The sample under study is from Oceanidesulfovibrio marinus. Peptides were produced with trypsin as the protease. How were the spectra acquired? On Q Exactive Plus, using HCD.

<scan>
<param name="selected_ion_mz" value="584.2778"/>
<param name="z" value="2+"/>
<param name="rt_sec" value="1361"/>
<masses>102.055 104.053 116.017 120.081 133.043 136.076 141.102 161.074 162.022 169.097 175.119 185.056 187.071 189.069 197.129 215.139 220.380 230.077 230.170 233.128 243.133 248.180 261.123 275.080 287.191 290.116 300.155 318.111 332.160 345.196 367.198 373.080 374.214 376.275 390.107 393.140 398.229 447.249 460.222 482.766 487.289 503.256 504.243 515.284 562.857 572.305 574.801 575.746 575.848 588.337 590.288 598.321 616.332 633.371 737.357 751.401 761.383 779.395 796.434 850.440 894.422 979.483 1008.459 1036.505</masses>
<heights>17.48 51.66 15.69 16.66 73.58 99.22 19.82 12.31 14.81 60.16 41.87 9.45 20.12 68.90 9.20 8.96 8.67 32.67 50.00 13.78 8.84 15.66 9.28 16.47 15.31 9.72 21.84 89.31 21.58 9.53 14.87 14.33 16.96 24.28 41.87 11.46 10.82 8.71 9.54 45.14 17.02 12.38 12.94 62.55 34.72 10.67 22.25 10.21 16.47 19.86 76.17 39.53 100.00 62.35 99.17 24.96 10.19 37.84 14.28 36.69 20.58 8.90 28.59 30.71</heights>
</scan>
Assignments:
y1: 175.119
y3: 374.214
y4: 503.256
y5: 590.288
y6: 737.357
y7: 850.440
y8: 979.483
y9: 1036.505
b2: 189.069
b3: 318.111
a2: 161.074
a3: 290.116
int GEL: 300.155
immonium E: 102.055
immonium M: 104.053
immonium F: 120.081
Best match: MGELFSEQAR, probability 0.99
PTMs: none; Formula: C49H78N14O17S; Precursor error: +1.7 ppm; Explained intensity: 33%; Cleavages seen: 8 of 9; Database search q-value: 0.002; Source protein: Leucine-binding protein domain-containing protein (DQK91_20595, A0A6P1ZBK3)